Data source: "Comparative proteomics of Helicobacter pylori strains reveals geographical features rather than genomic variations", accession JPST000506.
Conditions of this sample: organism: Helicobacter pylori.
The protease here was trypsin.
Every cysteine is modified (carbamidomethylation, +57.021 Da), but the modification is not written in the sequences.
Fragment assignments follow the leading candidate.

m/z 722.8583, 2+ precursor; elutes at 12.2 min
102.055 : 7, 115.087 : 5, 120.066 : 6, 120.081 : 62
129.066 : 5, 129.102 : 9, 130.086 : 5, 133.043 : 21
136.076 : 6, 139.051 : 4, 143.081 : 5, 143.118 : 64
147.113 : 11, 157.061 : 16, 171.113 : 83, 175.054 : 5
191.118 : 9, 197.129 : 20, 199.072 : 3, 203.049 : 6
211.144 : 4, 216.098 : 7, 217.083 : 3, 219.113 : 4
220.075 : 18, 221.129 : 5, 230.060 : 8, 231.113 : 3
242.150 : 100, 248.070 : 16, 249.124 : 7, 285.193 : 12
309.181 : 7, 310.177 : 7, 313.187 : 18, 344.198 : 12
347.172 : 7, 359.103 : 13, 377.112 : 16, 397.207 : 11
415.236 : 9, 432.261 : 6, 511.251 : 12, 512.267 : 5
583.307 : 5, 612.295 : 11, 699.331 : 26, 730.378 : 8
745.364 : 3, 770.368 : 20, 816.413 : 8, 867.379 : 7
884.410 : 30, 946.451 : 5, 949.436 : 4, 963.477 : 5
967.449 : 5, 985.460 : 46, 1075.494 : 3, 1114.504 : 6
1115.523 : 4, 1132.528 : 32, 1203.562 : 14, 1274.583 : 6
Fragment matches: 115.087 = int(AA-CO), 120.081 = immonium F, 129.102 = y1-H2O+, 130.086 = y1-NH3+, 136.076 = immonium Y, 143.081 = int(AA), 143.118 = a2+, 147.113 = y1+, 171.113 = b2+, 191.118 = int(AF-CO), 216.098 = int(TN), 219.113 = int(AF), 221.129 = int(FT-CO), 231.113 = int(FT-H2O), 242.150 = b3+, 249.124 = int(FT), 285.193 = a4+, 310.177 = y2+, 313.187 = b4+, 397.207 = y3+, 511.251 = y4+, 612.295 = y5+, 699.331 = y6+, 770.368 = y7+, 867.379 = y8-NH3+, 884.410 = y8+, 967.449 = y9-H2O+, 985.460 = y9+, 1132.528 = y10+, 1203.562 = y11+
Proposed sequence: GLAAFTNASTNSYK
Est. probability: 99%
Mods: none | Theoretical neutral mass: 1443.6994 Da | Explained intensity: 70% | Bonds covered: 12 of 13 | Precursor neutral mass: 1443.702 Da